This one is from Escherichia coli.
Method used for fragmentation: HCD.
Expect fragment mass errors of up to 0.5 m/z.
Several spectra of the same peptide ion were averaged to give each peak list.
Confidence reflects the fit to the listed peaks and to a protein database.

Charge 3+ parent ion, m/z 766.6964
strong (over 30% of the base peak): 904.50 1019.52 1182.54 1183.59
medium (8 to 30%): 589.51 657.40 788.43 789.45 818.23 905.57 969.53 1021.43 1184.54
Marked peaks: 904.50 is y8, 1019.52 is y9 +D, 1182.54 is y10 +Y, 969.53 is b9, 657.40 is y6-H2O, 788.43 is b8-H2O, 789.45 is b8-NH3, 905.57 is y8 M+1, 1183.59 is y10 M+1
Top hit: SNYAVTGLYFYDNDVVQMAK
Probability correct: 60%